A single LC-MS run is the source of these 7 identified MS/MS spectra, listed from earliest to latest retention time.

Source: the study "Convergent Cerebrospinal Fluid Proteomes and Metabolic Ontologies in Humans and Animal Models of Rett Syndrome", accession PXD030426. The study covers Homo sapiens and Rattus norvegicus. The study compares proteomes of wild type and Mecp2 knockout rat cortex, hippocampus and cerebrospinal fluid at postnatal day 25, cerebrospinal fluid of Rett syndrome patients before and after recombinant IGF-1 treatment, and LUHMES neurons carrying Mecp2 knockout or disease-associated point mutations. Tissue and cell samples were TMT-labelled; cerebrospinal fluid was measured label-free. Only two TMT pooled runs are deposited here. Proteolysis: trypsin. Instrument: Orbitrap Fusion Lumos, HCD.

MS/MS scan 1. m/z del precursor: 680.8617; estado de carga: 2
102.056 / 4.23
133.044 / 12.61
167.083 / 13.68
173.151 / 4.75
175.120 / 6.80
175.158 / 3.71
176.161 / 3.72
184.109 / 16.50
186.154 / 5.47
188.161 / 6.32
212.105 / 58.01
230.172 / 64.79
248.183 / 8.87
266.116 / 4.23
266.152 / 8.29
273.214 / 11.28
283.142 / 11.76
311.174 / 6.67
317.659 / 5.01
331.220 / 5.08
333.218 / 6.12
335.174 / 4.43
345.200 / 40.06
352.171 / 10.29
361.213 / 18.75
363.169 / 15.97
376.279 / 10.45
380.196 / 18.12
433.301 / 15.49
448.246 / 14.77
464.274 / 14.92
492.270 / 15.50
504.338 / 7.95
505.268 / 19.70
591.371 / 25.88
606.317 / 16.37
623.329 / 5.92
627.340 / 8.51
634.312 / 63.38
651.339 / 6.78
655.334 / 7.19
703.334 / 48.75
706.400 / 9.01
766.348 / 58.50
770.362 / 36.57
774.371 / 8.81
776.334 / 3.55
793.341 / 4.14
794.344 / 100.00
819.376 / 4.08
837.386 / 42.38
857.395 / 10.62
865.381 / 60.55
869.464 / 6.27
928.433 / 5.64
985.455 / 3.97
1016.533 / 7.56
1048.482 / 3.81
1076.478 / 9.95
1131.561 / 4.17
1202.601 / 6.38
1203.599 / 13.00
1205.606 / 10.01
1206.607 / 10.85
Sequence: [+229.1629]-DFYDSAGK[+229.1629]
Chance of being right: 0.99
PTMs: a TMT 6/10/11-plex tag on the N-terminus and a TMT 6/10/11-plex tag on K8
Monoisotopic mass: 1359.7076 Da
Error: +0.9 ppm
Share of listed intensity explained: 27%
Species: Homo sapiens
Fragment annotation:
cleaved tag: 230.172
b1: 345.200
y1: 376.279
y2: 433.301
a2: 464.274
b2: 492.270
y3: 504.338
y4: 591.371
a3: 627.340
b3: 655.334
y5: 706.400
b4: 770.362
b5: 857.395
y6: 869.464
b6: 928.433
b7: 985.455
y7: 1016.533

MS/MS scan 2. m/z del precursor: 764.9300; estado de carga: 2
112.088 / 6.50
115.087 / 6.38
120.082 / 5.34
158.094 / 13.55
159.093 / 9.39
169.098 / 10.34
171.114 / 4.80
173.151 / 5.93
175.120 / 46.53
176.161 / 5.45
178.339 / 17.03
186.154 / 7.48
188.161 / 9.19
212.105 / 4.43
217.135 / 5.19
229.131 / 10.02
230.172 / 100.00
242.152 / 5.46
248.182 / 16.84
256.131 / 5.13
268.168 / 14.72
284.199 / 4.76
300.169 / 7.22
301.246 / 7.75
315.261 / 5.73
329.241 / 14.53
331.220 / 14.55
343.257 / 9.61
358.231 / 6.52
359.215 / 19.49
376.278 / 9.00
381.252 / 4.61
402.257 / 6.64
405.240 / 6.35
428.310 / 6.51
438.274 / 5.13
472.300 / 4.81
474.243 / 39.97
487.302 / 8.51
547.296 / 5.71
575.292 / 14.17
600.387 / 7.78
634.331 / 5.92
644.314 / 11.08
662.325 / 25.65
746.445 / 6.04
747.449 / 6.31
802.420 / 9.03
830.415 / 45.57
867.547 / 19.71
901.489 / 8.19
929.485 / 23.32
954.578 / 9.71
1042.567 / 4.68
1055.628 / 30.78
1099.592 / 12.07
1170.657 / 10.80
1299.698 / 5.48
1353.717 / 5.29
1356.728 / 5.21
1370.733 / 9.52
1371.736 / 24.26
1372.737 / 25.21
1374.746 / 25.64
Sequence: [+229.1629]-EDTSPAVLGLAAR
Chance of being right: 0.99
PTMs: a TMT 6/10/11-plex tag on the N-terminus
Monoisotopic mass: 1527.8460 Da
Error: -0.3 ppm
Share of listed intensity explained: 67%
Species: Homo sapiens
Fragment annotation:
immonium R-NH3: 112.088
y1-NH3: 158.094
int. PA: 169.098
int. AV: 171.114
y1: 175.120
y2-NH3: 229.131
cleaved tag: 230.172
int. GLA: 242.152
int. SPA: 256.131
int. PAV: 268.168
int. AVL: 284.199
y3-NH3: 300.169
a1: 331.220
b1: 359.215
int. PAVL: 381.252
int. PAVLG: 438.274
b2: 474.243
y5: 487.302
a3: 547.296
b3: 575.292
y6: 600.387
a4: 634.331
b4-H2O: 644.314
b4: 662.325
a6: 802.420
b6: 830.415
y9: 867.547
a7: 901.489
b7: 929.485
y10: 954.578
b8: 1042.567
y11: 1055.628
b9: 1099.592
y12: 1170.657

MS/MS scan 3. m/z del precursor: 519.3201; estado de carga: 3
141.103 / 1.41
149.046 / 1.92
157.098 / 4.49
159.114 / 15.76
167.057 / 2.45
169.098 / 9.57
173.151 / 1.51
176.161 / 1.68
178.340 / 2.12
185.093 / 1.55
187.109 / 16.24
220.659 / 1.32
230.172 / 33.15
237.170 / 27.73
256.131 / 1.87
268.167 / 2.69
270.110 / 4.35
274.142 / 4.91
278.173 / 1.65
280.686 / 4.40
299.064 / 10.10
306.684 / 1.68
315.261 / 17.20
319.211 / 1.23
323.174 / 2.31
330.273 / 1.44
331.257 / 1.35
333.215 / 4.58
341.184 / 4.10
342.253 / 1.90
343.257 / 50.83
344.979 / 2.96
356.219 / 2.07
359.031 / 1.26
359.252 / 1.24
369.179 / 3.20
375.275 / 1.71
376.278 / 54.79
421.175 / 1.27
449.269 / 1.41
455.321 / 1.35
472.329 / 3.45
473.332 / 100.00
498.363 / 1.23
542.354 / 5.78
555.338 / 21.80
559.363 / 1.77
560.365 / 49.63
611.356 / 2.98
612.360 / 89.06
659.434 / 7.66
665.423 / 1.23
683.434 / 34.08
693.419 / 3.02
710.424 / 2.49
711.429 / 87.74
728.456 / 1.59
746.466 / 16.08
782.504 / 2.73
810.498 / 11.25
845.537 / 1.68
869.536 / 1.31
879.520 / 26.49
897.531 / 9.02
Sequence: [+229.1629]-IPDGVVSVSPK[+229.1629]
Chance of being right: 0.99
PTMs: a TMT 6/10/11-plex tag on the N-terminus and a TMT 6/10/11-plex tag on K11
Monoisotopic mass: 1554.9387 Da
Error: -0.1 ppm
Share of listed intensity explained: 91%
Species: Homo sapiens
Fragment annotation:
int. GV: 157.098
int. VS-CO: 159.114
int. VS-H2O: 169.098
int. SP: 185.093
int. VS: 187.109
cleaved tag: 230.172
y2^2: 237.170
int. SVS-H2O: 256.131
int. PDG: 270.110
int. SVS: 274.142
y3^2: 280.686
a1: 315.261
b1: 343.257
y1-NH3: 359.252
int. PDGV: 369.179
y1: 376.278
y2-H2O: 455.321
y2: 473.332
y3-H2O: 542.354
b3: 555.338
y3: 560.365
b4: 612.360
y4: 659.434
a5: 683.434
b5-H2O: 693.419
b5: 711.429
y5-H2O: 728.456
y5: 746.466
a6: 782.504
b6: 810.498
y6: 845.537
a7: 869.536
b7-H2O: 879.520
b7: 897.531

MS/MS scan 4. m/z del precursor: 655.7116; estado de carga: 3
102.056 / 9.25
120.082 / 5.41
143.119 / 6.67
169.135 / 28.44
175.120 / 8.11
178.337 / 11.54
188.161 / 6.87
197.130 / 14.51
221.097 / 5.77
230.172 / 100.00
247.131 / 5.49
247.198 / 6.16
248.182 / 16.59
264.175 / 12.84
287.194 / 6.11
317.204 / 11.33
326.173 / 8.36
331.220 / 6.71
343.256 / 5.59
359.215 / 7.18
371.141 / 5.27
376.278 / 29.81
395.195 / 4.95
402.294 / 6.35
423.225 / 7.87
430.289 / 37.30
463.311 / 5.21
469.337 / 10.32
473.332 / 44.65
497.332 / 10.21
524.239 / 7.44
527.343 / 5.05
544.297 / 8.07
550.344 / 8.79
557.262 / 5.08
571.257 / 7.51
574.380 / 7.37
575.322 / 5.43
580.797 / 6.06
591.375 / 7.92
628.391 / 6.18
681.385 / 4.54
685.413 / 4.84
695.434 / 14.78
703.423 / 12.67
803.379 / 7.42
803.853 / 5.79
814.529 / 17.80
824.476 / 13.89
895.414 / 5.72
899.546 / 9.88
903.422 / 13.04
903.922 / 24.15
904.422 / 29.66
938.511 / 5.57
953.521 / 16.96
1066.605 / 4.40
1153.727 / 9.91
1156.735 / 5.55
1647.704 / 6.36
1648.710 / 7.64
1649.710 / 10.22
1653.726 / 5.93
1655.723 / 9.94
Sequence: [+229.1629]-SLPPAEELPVETPK[+229.1629]
Chance of being right: 0.90
PTMs: a TMT 6/10/11-plex tag on the N-terminus and a TMT 6/10/11-plex tag on K14
Monoisotopic mass: 1964.1236 Da
Error: -5.4 ppm
Share of listed intensity explained: 46%
Species: Homo sapiens
Fragment annotation:
immonium E: 102.056
cleaved tag: 230.172
b1: 317.204
int. PVE: 326.173
y1: 376.278
int. PPAE: 395.195
a2: 402.294
b2: 430.289
y2: 473.332
int. PPAEE: 524.239
b3: 527.343
y3: 574.380
y4-H2O: 685.413
b5: 695.434
y4: 703.423
b6: 824.476
y6: 899.546
b7: 953.521
b8: 1066.605

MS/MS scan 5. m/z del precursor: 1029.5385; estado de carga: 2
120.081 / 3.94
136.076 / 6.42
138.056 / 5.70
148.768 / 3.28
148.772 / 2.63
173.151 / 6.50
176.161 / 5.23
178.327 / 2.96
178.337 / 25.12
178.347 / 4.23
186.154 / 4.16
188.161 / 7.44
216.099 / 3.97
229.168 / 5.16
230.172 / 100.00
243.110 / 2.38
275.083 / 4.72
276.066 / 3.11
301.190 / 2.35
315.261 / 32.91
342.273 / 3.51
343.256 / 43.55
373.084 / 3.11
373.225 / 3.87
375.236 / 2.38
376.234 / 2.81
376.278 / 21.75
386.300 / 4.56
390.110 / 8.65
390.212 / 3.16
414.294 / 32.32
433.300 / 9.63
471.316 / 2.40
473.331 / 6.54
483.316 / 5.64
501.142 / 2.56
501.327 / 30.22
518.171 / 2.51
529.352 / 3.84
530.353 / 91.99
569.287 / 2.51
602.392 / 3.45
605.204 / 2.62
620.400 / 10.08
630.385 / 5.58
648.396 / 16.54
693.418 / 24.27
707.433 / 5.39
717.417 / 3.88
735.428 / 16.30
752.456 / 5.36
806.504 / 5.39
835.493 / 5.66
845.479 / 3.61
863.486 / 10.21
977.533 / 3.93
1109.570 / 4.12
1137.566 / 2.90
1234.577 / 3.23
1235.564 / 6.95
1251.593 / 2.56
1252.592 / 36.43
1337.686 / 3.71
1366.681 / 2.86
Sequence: [+229.1629]-IASFSQNC[+57.0215]DIYPGK[+229.1629]
Chance of being right: 0.99
PTMs: a TMT 6/10/11-plex tag on the N-terminus, carbamidomethylation on C8 and a TMT 6/10/11-plex tag on K14
Monoisotopic mass: 2057.0658 Da
Error: -1.6 ppm
Share of listed intensity explained: 82%
Species: Homo sapiens
Fragment annotation:
immonium F: 120.081
immonium Y: 136.076
int. SQ: 216.099
cleaved tag: 230.172
int. QN: 243.110
int. NC[+57.0215]: 275.083
int. C[+57.0215]D: 276.066
a1: 315.261
b1: 343.256
y1: 376.278
a2: 386.300
int. NC[+57.0215]D: 390.110
b2: 414.294
y2: 433.300
a3: 473.331
b3-H2O: 483.316
b3: 501.327
int. QNC[+57.0215]D: 518.171
y3: 530.353
a4: 620.400
b4-H2O: 630.385
b4: 648.396
y4: 693.418
a5: 707.433
b5-H2O: 717.417
b5: 735.428
y5: 806.504
a6: 835.493
b6-H2O: 845.479
b6: 863.486
b7: 977.533
a8: 1109.570
b8: 1137.566
b9-H2O: 1234.577
b9-NH3: 1235.564
b9: 1252.592

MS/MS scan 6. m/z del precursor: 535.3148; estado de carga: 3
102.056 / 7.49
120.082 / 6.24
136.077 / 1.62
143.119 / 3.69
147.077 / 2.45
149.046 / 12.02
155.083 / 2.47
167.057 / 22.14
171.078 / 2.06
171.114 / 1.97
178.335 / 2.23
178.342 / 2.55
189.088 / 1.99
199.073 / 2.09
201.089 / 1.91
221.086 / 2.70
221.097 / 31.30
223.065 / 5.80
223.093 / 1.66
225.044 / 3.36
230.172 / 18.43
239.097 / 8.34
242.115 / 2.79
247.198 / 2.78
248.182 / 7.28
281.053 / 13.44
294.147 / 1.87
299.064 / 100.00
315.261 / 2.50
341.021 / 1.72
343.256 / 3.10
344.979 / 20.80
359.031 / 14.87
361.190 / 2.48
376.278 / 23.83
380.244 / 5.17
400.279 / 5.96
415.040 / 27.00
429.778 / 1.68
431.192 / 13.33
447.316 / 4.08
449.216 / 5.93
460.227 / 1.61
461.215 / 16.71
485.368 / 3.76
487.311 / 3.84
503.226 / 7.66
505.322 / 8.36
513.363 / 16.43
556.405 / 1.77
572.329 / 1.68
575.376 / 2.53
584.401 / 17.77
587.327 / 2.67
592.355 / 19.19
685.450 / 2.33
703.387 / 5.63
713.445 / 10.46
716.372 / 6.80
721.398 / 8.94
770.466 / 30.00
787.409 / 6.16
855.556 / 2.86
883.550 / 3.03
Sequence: [+229.1629]-IGLAEGLESEK[+229.1629]
Chance of being right: 0.99
PTMs: a TMT 6/10/11-plex tag on the N-terminus and a TMT 6/10/11-plex tag on K11
Monoisotopic mass: 1602.9234 Da
Error: -0.5 ppm
Share of listed intensity explained: 33%
Fragment annotation:
immonium E: 102.056
cleaved tag: 230.172
a1: 315.261
b1: 343.256
y1: 376.278
b2: 400.279
a3: 485.368
y2-H2O: 487.311
y2: 505.322
b3: 513.363
a4: 556.405
b4: 584.401
y3: 592.355
a5: 685.450
y4-H2O: 703.387
b5: 713.445
y4: 721.398
b6: 770.466
a7: 855.556
b7: 883.550

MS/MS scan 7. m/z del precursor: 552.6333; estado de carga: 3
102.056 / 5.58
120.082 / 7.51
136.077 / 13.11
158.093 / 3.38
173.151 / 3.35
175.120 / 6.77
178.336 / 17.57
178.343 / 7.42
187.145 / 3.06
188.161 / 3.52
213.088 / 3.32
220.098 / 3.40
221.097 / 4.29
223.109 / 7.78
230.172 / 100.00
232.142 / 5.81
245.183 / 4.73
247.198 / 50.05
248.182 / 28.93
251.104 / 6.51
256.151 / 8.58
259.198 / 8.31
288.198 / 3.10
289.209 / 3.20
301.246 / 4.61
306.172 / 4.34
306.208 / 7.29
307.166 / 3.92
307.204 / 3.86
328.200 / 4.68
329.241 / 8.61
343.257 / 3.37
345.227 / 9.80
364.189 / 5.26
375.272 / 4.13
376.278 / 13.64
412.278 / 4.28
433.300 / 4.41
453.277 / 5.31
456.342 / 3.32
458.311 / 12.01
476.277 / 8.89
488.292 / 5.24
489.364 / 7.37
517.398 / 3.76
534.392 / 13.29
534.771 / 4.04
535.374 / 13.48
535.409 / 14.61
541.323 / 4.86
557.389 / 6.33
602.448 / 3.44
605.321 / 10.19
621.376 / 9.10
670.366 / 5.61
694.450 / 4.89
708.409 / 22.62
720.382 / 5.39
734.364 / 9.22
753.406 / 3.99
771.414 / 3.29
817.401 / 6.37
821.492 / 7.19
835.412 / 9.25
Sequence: [+229.1629]-VM[+15.9949]EETLSYLLGR
Chance of being right: 0.99
PTMs: a TMT 6/10/11-plex tag on the N-terminus and oxidation on M2
Monoisotopic mass: 1654.8803 Da
Error: -1.3 ppm
Share of listed intensity explained: 47%
Species: Homo sapiens
Fragment annotation:
immonium E: 102.056
immonium Y: 136.077
y1-NH3: 158.093
y1: 175.120
cleaved tag: 230.172
y2: 232.142
a1: 301.246
y3-NH3: 328.200
b1: 329.241
y3: 345.227
int. LSY: 364.189
b2-CH4SO: 412.278
y4: 458.311
b2: 476.277
b3-CH4SO: 541.323
b3: 605.321
y5: 621.376
b4-CH4SO: 670.366
y6: 708.409
b4: 734.364
b5-CH4SO: 771.414
b5-H2O: 817.401
y7: 821.492
b5: 835.412